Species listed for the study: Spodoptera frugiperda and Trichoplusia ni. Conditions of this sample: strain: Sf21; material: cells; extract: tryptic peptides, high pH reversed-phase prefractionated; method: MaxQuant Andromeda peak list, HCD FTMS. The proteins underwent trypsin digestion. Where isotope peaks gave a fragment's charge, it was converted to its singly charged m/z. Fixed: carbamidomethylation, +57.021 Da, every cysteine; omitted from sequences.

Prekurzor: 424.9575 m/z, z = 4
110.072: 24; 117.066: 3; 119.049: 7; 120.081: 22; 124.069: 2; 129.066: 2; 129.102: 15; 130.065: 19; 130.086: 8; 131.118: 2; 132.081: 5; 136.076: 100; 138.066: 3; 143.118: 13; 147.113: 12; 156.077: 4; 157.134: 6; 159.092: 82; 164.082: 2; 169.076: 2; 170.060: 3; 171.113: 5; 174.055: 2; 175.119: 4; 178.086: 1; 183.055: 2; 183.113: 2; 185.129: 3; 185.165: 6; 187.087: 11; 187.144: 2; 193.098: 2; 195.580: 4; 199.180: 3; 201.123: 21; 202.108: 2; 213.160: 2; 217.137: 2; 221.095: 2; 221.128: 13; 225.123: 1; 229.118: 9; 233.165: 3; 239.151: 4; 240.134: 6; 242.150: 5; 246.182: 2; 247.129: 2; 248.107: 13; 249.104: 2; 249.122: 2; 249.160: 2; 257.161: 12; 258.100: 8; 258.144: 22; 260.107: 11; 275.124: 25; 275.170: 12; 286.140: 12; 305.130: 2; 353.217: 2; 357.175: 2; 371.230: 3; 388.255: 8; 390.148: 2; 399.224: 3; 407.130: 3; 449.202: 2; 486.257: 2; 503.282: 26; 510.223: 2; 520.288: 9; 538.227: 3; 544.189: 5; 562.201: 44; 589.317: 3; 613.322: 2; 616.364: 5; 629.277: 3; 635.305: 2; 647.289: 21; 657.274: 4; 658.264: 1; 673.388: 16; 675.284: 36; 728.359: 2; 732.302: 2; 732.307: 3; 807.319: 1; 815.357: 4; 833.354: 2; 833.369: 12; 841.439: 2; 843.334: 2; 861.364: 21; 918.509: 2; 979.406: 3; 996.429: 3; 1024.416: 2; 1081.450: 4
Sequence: HHN(+0.98)GDIWYGIDIQK
Reliability: 0.99
Mods: deamidation on N3
Chemical formula: C77H109N21O23
Intensity explained: 71%
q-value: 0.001
Order not fixed by the main ion series: G4-D5
Identified fragments: {"H immonium": 110.07, "y1-H2O": 129.10, "y1-NH3": 130.09, "Y immonium": 136.08, "b2²⁺": 138.07, "internal GI-CO": 143.12, "y1": 147.11, "W immonium": 159.09, "internal GI": 171.11, "b3²⁺": 195.58, "internal DI-CO": 201.12, "internal DI": 229.12, "internal IQ": 242.15, "a2": 247.13, "y2-H2O": 257.16, "y2-NH3": 258.14, "b2": 275.12, "y2": 275.17, "internal GDI": 286.14, "internal DIQ": 357.18, "y3-NH3": 371.23, "y3": 388.26, "b3": 390.15, "internal GIDI": 399.22, "internal YGID": 449.20, "y4-NH3": 486.26, "y4": 503.28, "b5-H2O": 544.19, "b5": 562.20, "y5": 616.36, "a6": 647.29, "b6-H2O": 657.27, "b6-NH3": 658.26, "y6": 673.39, "b6": 675.28, "a7": 833.37, "b7": 861.36, "b9": 1081.45}